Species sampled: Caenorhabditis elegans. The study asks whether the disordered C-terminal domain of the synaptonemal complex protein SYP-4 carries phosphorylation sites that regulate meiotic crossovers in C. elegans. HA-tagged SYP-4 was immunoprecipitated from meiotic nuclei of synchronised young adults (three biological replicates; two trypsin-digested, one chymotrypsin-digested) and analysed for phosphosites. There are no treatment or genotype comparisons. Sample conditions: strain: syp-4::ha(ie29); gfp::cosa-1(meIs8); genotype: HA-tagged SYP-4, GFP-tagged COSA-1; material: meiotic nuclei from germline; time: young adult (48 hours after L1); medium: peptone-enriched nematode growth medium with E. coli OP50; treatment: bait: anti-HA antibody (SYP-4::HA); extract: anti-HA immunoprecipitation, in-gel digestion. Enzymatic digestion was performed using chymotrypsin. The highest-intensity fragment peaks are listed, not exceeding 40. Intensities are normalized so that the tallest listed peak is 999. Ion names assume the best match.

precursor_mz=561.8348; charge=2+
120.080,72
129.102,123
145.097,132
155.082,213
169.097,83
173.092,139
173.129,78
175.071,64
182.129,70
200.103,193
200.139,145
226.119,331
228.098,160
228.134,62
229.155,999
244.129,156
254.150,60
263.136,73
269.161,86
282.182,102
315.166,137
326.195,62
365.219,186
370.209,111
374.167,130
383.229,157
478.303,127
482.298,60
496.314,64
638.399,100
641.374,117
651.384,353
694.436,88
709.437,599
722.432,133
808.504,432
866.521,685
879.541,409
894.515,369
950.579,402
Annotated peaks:
229.155 → y2 +PL
482.298 → y5 +PGV
638.399 → y6 +R
709.437 → y7 +A
808.504 → y8 +V
879.541 → y9 +A
950.579 → y10 +A
173.092 → b2 +AT
244.129 → b3 +A
315.166 → b4 +A
641.374 → b7 +VAR
894.515 → b10 +PGV
155.082 → b2-H2O
226.119 → b3-H2O
145.097 → a2
866.521 → a10
254.150 → internal PGV
Top hit: ATAAVARPGVPL
Conf.: 99%
Elemental formula: C50H87N15O14 | Precursor error: -0.6 ppm | Backbone bonds with an ion: 7 of 11 | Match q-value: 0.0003 | Organism: Caenorhabditis elegans | Order not shown by the fragments: A1-T2, P8-V10, P11-L12